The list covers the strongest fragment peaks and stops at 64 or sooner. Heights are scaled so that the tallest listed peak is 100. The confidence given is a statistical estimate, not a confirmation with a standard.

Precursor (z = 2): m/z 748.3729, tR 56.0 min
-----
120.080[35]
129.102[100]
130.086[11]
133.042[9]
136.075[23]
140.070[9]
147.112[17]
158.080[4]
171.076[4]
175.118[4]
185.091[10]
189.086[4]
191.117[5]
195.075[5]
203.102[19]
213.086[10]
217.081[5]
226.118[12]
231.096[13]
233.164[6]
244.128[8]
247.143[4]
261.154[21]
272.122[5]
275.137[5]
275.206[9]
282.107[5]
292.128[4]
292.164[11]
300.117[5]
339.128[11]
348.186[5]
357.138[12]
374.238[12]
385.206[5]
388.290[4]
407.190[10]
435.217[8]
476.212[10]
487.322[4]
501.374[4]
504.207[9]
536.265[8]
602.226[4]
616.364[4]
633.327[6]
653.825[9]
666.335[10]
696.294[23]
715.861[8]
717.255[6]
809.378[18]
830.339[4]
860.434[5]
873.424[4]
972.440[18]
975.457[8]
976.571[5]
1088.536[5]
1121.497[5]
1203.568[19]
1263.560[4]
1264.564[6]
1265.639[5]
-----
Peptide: TEC(cam)ENDFVLIKK (90%)
Modifications: carbamidomethylation on C3
Theoretical neutral mass: 1494.7388 Da
Mass error: -5.1 ppm
Bond coverage: 6 of 11
Stretches of unproven order: T1-E2, C3-E4, N5-V8
Annotated peaks: 129.102: y1-H2O | 120.080: Imm-F | 203.102: a2 | 147.112: y1 | 231.096: b2 | 130.086: y1-NH3 | 476.212: internal-NDFV | 213.086: b2-H2O | 275.206: y2 | 133.042: Imm-C(cam) | 633.327: y10^2 | 976.571: y8 | 1265.639: y10 | 501.374: y4 | 388.290: y3
Probably co-isolated: ETSGFYIC(cam)TSSNK (2+), giving 261.154: y2 | 348.186: y3 | 435.217: y4 | 536.265: y5 | 696.294: y6 | 809.378: y7 | 972.440: y8 | 1263.560: y11

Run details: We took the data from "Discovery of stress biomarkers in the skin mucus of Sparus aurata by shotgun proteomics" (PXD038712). The sample was prepared from Sparus aurata. Sample details: material: skin mucus; treatment: hypoxia. Cleavage enzyme: trypsin. The peptides were measured on Q Exactive.